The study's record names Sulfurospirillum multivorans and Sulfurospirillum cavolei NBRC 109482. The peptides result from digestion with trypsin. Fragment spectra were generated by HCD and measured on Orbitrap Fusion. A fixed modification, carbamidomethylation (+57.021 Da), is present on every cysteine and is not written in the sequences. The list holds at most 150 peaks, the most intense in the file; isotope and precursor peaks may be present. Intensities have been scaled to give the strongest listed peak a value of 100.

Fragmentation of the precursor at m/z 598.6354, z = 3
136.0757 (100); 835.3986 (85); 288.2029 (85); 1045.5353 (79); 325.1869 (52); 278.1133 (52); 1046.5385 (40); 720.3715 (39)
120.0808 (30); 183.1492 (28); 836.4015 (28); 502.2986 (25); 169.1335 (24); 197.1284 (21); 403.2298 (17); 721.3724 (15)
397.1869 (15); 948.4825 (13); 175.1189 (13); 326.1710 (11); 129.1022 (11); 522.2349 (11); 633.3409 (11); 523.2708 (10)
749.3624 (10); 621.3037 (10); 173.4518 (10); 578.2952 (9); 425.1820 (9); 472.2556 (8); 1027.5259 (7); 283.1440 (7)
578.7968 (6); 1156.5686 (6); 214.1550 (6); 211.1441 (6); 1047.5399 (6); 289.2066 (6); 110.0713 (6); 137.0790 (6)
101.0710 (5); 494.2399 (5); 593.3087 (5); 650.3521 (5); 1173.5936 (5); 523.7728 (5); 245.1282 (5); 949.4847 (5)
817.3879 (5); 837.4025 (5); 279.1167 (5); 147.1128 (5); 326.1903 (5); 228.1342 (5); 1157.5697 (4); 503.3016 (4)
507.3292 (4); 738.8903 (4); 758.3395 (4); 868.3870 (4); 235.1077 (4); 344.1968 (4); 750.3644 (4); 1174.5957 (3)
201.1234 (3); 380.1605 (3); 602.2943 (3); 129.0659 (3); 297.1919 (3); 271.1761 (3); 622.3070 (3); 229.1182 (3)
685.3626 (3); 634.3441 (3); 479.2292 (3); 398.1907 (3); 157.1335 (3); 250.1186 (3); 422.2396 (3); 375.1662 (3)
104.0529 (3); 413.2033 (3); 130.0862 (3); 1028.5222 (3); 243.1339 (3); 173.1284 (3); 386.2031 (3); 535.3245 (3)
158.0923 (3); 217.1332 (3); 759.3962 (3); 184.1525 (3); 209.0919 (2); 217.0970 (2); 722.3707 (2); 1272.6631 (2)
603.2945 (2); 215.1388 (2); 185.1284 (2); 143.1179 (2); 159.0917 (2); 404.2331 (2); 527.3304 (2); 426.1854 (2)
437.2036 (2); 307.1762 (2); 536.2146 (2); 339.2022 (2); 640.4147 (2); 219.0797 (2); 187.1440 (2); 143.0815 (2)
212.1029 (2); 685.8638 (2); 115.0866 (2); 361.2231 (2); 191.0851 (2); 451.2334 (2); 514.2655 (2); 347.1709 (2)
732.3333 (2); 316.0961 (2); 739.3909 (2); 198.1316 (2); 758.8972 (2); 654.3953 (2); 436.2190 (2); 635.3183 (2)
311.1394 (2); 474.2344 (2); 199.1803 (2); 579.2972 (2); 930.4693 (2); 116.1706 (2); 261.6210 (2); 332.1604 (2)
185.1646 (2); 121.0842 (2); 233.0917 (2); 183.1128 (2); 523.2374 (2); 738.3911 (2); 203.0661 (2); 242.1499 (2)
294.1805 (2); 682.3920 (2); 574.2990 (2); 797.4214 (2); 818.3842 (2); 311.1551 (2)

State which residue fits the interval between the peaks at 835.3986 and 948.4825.
gap=113.0839; residue=leucine or isoleucine (L/I); residue mass=113.0841

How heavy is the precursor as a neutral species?
The m/z less the proton mass (1.00728), all multiplied by 3, is 1792.884 Da.

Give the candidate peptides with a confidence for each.
GGYFPVQPIDSMVDLR
Match probability: 99%

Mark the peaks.
| m/z | ion |
|---|---|
| 136.0757 | Y immonium |
| 835.3986 | y7 |
| 288.2029 | y2 |
| 1045.5353 | y9 |
| 325.1869 | PVQ internal |
| 278.1133 | b3 |
| 1046.5385 | y9 M+1 |
| 720.3715 | y6 |
| 120.0808 | F immonium |
| 183.1492 | PI-28 internal |
| 836.4015 | y7 M+1 |
| 502.2986 | y4 |
| 169.1335 | PV-28 internal |
| 197.1284 | PV internal |
| 403.2298 | y3 |
| 721.3724 | a7 |
| 397.1869 | a4 |
| 948.4825 | y8 |
| 175.1189 | y1 |
| 326.1710 | PID internal |
| 522.2349 | b5 |
| 633.3409 | y5 |
| 523.2708 | y9^2 |
| 749.3624 | b7 |
| 621.3037 | b6 |
| 578.2952 | y10-18^2 |
| 425.1820 | b4 |
| 472.2556 | FPVQ internal |
| 1027.5259 | y9-18 |
| 283.1440 | YF-28 internal |
| 578.7968 | y10-18^2 M+1 |
| 1156.5686 | y10-17 |
| 211.1441 | PI internal |
| 1047.5399 | y9 M+2 |
| 289.2066 | y2 M+1 |
| 137.0790 | Y immonium M+1 |
| 101.0710 | Q immonium |
| 494.2399 | a5 |
| 593.3087 | a6 |
| 650.3521 | PVQPID internal |
| 1173.5936 | y10 |
| 523.7728 | y9^2 M+1 |
| 245.1282 | FP internal |
| 949.4847 | y8 M+1 |
| 817.3879 | y7-18 |
| 837.4025 | y7 M+2 |
| 279.1167 | b3 M+1 |
| 326.1903 | PVQ internal M+1 |
| 228.1342 | VQ internal |
| 1157.5697 | y10-17 M+1 |
| 503.3016 | y4 M+1 |
| 344.1968 | FPV internal |
| 750.3644 | b7 M+1 |
| 1174.5957 | y10 M+1 |
| 201.1234 | ID-28 internal |
| 271.1761 | y2-17 |
| 622.3070 | b6 M+1 |
| 229.1182 | ID internal |
| 685.3626 | y12^2 |
| 634.3441 | y5 M+1 |
| 398.1907 | a4 M+1 |
| 250.1186 | a3 |
| 422.2396 | PVQP internal |
| 104.0529 | M immonium |
| 413.2033 | PIDS internal |
| 1028.5222 | y9-18 M+1 |
| 386.2031 | y3-17 |
| 535.3245 | PVQPI internal |
| 158.0923 | y1-17 |
| 217.1332 | FP-28 internal |
| 759.3962 | y13^2 M+1 |
| 184.1525 | PI-28 internal M+1 |
| 722.3707 | a7 M+1 |
| 1272.6631 | y11 |
| 404.2331 | y3 M+1 |
| 426.1854 | b4 M+1 |
| 339.2022 | QPI internal |
| 219.0797 | SM internal |
| 685.8638 | y12^2 M+1 |
| 191.0851 | SM-28 internal |
| 514.2655 | y9-18^2 |
| 732.3333 | b7-17 |
| 198.1316 | PV internal M+1 |
| 758.8972 | y13^2 |
| 311.1394 | YF internal |
| 579.2972 | y10-18^2 M+2 |
| 930.4693 | y8-18 |
| 121.0842 | F immonium M+1 |
| 523.2374 | b5 M+1 |
| 203.0661 | DS internal |
| 818.3842 | y7-18 M+1 |

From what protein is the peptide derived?
Glutamine synthetase (glnA, A0AA86E056, Sulfurospirillum multivorans), residues 184 to 199.

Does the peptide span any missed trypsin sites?
No, none.

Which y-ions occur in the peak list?
y1, y2, y3, y4, y5, y6, y7, y8, y9, y10, y11, y12 and y13.